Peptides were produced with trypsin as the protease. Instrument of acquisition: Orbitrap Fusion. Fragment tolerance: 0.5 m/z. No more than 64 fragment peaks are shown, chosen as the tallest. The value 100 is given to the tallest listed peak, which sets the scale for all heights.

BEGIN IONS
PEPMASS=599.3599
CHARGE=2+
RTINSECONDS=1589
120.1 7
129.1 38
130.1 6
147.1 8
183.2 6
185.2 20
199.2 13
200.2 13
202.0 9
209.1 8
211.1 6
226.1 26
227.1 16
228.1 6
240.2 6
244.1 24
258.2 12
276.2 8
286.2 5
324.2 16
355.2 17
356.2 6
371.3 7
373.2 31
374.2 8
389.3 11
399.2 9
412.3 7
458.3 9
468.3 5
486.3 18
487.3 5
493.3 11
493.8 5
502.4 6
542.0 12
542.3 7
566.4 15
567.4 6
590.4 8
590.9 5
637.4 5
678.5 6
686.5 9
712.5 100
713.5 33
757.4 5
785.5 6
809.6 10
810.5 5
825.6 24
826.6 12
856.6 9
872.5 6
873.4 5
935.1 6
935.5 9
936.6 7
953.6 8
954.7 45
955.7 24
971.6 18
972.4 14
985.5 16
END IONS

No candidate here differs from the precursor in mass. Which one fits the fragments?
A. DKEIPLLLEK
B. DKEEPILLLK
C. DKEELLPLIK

DKEIPLLLEK, labeled A.

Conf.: 99%
Fragment annotation: y1-H2O 129.1 | y1 147.1 | b2-H2O 226.1 | b2 244.1 | y2-H2O 258.2 | y2 276.2 | b3-H2O 355.2 | y3-H2O 371.3 | b3 373.2 | b3 isotope 374.2 | y3 389.3 | a4 458.3 | b4-H2O 468.3 | b4 486.3 | b4 isotope 487.3 | y4 502.4 | y9^2+ 542.0 | b5-NH3 566.4 | b5-NH3 isotope 567.4 | prec-H2O^2+ 590.4 | b6-H2O 678.5 | y6 712.5 | y6 isotope 713.5 | b7 809.6 | b7 isotope 810.5 | y7 825.6 | y7 isotope 826.6 | y8 954.7 | y8 isotope 955.7